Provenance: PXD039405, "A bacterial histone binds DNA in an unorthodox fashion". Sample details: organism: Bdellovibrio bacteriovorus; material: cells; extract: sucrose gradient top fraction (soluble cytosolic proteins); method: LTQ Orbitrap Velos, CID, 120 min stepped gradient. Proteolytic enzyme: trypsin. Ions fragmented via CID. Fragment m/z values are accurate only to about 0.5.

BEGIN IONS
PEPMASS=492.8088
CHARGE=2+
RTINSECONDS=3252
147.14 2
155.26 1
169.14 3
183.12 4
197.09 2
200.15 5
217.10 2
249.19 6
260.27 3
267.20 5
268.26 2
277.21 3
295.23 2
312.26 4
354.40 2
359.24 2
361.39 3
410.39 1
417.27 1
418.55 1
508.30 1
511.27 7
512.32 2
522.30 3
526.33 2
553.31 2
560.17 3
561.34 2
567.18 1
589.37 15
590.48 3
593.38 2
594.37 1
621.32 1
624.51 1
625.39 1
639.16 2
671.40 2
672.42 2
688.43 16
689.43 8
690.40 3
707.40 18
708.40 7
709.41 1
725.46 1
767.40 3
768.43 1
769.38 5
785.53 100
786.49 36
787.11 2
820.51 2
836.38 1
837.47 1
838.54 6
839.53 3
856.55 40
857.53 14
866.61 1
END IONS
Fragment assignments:
147.14: y1
183.12: b2-17
200.15: b2
260.27: y2
295.23: y5(2+)
361.39: y3
511.27: b5
512.32: b5 iso1
589.37: y5
590.48: y5 iso1
671.40: y6-17
688.43: y6
689.43: y6 iso1
707.40: b7-18
725.46: b7
767.40: y7-18
785.53: y7
786.49: y7 iso1
820.51: b8-18
856.55: y8
857.53: y8 iso1
Top hit: KAPVDITIK (0.99)
Mods: none; Molecular formula: C45H81N11O13; Theoretical neutral mass: 983.6015 Da; Precursor mass error: +1.5 ppm; Explained intensity: 76%; Cleavages seen: 8 of 8; Taxon: Bdellovibrio bacteriovorus; Measured neutral mass: 983.603 Da